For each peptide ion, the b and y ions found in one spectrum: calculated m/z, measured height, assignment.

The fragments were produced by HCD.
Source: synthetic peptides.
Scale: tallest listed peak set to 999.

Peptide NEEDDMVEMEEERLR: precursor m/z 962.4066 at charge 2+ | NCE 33
```
175.119,329 "y1"
244.093,221 "b2"
288.203,96 "y2"
373.135,58 "b3"
444.304,156 "y3"
481.740,62 "y7++"
488.162,76 "b4"
573.347,101 "y4"
595.795,69 "y9++"
603.189,116 "b5"
661.316,999 "y10++"
702.389,75 "y5"
718.829,774 "y11++"
734.230,42 "b6"
776.343,138 "y12++"
831.432,65 "y6"
840.864,240 "y13++"
905.385,55 "y14++"
962.472,205 "y7"
1091.515,82 "y8"
1190.583,112 "y9"
```

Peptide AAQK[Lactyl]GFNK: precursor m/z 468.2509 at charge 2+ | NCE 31
```
143.081,981 "b2"
147.113,378 "y1"
236.132,5 "b4++"
261.156,442 "y2"
271.140,262 "b3"
333.184,19 "y5++"
338.177,23 "b6++"
397.214,320 "y6++"
408.224,152 "y3"
432.732,204 "y7++"
465.246,996 "y4"
471.256,131 "b4"
528.278,44 "b5"
665.362,999 "y5"
675.346,38 "b6"
789.389,22 "b7"
793.420,577 "y6"
864.457,161 "y7"
```

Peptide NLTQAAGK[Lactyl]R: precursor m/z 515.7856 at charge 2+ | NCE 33
```
175.119,410 "y1"
228.134,293 "b2"
252.150,11 "y4++"
329.182,83 "b3"
375.235,24 "y2"
402.222,21 "y7++"
432.257,186 "y3"
503.294,323 "y4"
528.278,24 "b5"
574.331,599 "y5"
599.315,25 "b6"
702.389,484 "y6"
803.437,999 "y7"
916.521,8 "y8"
```

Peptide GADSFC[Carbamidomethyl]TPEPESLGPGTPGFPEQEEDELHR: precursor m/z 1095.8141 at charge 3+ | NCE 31
```
129.066,118 "b2"
175.119,641 "y1"
244.093,89 "b3"
312.178,28 "y2"
331.125,201 "b4"
335.169,28 "y5++"
425.262,83 "y3"
464.212,114 "y7++"
478.193,277 "b5"
528.241,62 "y8++"
554.305,330 "y4"
638.224,49 "b6"
641.289,993 "y10++"
669.331,66 "y5"
714.823,176 "y11++"
739.272,292 "b7"
791.860,999 "y13++"
798.374,133 "y6"
842.384,62 "y14++"
919.421,345 "y16++"
927.417,33 "y7"
947.932,211 "y17++"
965.367,91 "b9"
1004.474,165 "y18++"
1055.475,153 "y8"
1161.038,480 "y21++"
1184.518,114 "y9"
1274.085,393 "y23++"
1281.571,302 "y10"
1324.609,58 "y24++"
1391.578,127 "b13"
1404.625,29 "y25++"
1428.639,54 "y11"
1448.600,17 "b14"
1478.159,39 "y26++"
1485.661,37 "y12"
1521.675,11 "y27++"
1582.713,374 "y13"
1614.707,10 "y29++"
1683.761,31 "y14"
1703.722,26 "b17"
1837.835,11 "y16"
1894.857,26 "y17"
```

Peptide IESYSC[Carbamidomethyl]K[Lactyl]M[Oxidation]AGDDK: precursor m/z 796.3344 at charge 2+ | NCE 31
```
147.113,463 "y1"
243.134,886 "b2"
262.140,413 "y2"
330.166,999 "b3"
377.167,164 "y3"
505.225,905 "y5"
652.261,152 "y6"
665.768,80 "b11++"
852.377,261 "y7"
1158.481,172 "b9"
```

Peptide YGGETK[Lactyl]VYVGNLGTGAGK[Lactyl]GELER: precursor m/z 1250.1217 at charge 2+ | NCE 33
```
175.119,383 "y1"
221.092,41 "b2"
278.114,74 "b3"
304.162,147 "y2"
407.156,139 "b4"
417.246,148 "y3"
508.204,68 "b5"
603.310,150 "y5"
708.320,100 "b6"
807.388,122 "b7"
860.447,216 "y7"
931.484,63 "y8"
988.506,259 "y9"
1089.553,148 "y10"
1146.575,587 "y11"
1259.659,170 "y12"
1373.702,123 "y13"
1430.723,999 "y14"
1529.792,441 "y15"
1692.855,653 "y16"
1791.924,221 "y17"
```

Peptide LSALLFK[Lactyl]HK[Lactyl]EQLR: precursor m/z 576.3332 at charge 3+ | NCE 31
```
175.119,999 "y1"
201.123,354 "b2"
272.160,451 "b3"
288.203,86 "y2"
373.214,39 "y5++"
385.245,177 "b4"
416.262,28 "y3"
423.260,22 "b7++"
441.743,164 "y6++"
498.329,21 "b5"
541.801,196 "y7++"
545.304,127 "y4"
615.336,183 "y8++"
645.397,27 "b6"
671.878,379 "y9++"
728.420,153 "y10++"
745.420,300 "y5"
763.938,356 "y11++"
807.454,394 "y12++"
882.479,331 "y6"
982.572,13 "b8"
1082.595,87 "y7"
1229.664,98 "y8"
1342.748,30 "y9"
1439.789,20 "b11"
```

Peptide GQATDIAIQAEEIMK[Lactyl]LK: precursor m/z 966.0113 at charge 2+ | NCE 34
```
147.113,283 "y1"
186.087,910 "b2"
257.124,507 "b3"
260.197,240 "y2"
358.172,125 "b4"
460.313,687 "y3"
473.199,279 "b5"
586.283,205 "b6"
591.353,679 "y4"
657.320,305 "b7"
704.438,318 "y5"
770.404,68 "b8"
833.480,284 "y6"
836.417,56 "b15++"
962.523,391 "y7"
1033.560,740 "y8"
1161.618,792 "y9"
1274.702,772 "y10"
1345.740,999 "y11"
1458.824,180 "y12"
1573.851,231 "y13"
1674.898,97 "y14"
```

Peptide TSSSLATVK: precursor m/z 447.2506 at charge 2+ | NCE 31
```
147.113,999 "y1"
189.087,367 "b2"
246.181,419 "y2"
347.229,146 "y3"
363.151,11 "b4"
418.266,207 "y4"
476.235,24 "b5"
531.350,104 "y5"
618.382,195 "y6"
648.320,30 "b7"
705.414,979 "y7"
747.388,12 "b8"
792.446,423 "y8"
```

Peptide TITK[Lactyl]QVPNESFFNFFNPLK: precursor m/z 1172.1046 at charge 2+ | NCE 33
```
147.113,47 "y1"
215.139,221 "b2"
260.197,37 "y2"
316.187,58 "b3"
357.250,289 "y3"
471.293,172 "y4"
516.303,118 "b4"
618.361,138 "y5"
644.361,160 "b5"
743.430,99 "b6"
765.429,141 "y6"
800.893,17 "y13++"
850.428,9 "y14++"
863.428,13 "b14++"
879.472,164 "y7"
1026.541,126 "y8"
1173.609,78 "y9"
1260.641,119 "y10"
1389.684,61 "y11"
1503.727,54 "y12"
1600.779,999 "y13"
1699.848,122 "y14"
1827.906,30 "y15"
```

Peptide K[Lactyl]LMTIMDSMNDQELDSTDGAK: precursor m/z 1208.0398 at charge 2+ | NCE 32
```
147.113,124 "y1"
218.150,49 "y2"
275.171,252 "y3"
314.207,999 "b2"
390.198,172 "y4"
445.248,540 "b3"
491.246,160 "y5"
546.296,546 "b4"
578.278,398 "y6"
619.285,10 "b10++"
659.380,89 "b5"
693.305,279 "y7"
755.820,32 "y14++"
805.349,25 "b13++"
806.389,172 "y8"
905.447,146 "b7"
935.432,408 "y9"
992.479,71 "b8"
1063.490,16 "y10"
1178.517,69 "y11"
1237.562,25 "b10"
1292.560,309 "y12"
1423.601,26 "y13"
1510.633,22 "y14"
1609.691,9 "b13"
1625.660,158 "y15"
1756.700,107 "y16"
1970.832,24 "y18"
```